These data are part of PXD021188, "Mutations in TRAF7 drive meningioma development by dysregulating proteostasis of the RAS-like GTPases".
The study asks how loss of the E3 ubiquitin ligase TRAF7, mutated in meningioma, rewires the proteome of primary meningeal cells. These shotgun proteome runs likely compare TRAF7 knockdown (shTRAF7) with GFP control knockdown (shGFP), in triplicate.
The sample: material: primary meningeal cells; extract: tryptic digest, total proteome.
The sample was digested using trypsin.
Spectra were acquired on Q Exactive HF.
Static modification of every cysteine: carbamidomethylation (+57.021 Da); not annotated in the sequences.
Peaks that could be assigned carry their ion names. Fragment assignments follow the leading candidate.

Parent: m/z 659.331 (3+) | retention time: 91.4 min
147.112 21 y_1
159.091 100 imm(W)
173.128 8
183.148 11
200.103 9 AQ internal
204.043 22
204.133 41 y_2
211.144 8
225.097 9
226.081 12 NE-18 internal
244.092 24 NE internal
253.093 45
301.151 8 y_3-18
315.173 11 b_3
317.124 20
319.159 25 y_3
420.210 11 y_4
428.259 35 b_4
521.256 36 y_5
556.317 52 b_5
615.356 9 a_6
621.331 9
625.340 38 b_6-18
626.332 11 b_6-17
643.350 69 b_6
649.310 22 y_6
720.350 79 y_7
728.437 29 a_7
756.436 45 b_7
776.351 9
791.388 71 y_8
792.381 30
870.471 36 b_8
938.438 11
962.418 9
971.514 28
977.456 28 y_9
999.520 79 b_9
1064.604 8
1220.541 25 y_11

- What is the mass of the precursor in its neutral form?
  Result 1974.971 Da; calc: (m/z − 1.00728) × 3.

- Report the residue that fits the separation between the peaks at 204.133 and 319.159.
  With a residue mass of 115.027, aspartate (D) matches the gap of 115.026.

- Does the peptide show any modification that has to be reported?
  No modification to report.

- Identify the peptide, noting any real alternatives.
  RSALQSINEWAAQTTDGK
Conf.: confident

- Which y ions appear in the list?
  y1, y2, y3, y4, y5, y6, y7, y8, y9 and y11.

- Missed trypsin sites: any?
  It contains 1, located after R1.